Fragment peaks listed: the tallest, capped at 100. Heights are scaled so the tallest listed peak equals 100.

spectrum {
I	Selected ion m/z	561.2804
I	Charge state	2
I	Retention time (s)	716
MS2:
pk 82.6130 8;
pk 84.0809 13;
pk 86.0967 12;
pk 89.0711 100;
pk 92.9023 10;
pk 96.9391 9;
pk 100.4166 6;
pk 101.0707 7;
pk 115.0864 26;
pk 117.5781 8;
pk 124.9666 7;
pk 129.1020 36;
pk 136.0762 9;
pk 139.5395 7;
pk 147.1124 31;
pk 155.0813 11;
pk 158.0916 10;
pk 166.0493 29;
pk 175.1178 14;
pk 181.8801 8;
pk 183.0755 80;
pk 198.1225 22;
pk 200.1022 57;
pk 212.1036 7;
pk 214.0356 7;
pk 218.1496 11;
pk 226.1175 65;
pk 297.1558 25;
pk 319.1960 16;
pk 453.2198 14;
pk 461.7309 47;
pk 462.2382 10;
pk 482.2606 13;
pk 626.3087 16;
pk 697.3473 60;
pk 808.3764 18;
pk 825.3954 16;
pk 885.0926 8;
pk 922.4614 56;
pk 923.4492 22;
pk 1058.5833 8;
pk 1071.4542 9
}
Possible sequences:
#1 AQPQAGSYTAK (99%)
PTMs: none
Elemental formula: C48H76N14O17
Calculated monoisotopic mass: 1120.5513 Da
Intensity explained: 65%
Bonds covered: 8 of 10
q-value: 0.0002
Precursor neutral mass: 1120.546 Da
Stretches of unproven order: A1-Q2, G6-S7
Ion assignments: imm K-NH3 84.0809, imm Q 101.0707, y1-H2O 129.1020, imm Y 136.0762, y1 147.1124, b2-NH3 183.0755, int QP-CO 198.1225, b2 200.1022, y2 218.1496, int QP 226.1175, b3 297.1558, y3 319.1960, y9-NH3(2+) 453.2198, y9(2+) 461.7309, y4 482.2606, y6 626.3087, y7 697.3473, y8-NH3 808.3764, y8 825.3954, y9 922.4614

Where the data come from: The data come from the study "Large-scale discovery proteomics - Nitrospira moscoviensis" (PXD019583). The biological material was derived from Nitrospira moscoviensis. Conditions of this sample: run type: fraction series; strain: M-1; genome: NZ_CP011801.1; material: cells; medium: NOB mineral salts medium with nitrite; setting: membrane bioreactor, steady state; extract: soluble protein fraction, high pH reversed-phase fractionated; fraction: high pH fraction 2. Proteolysis was carried out with trypsin. Acquired on Q Exactive.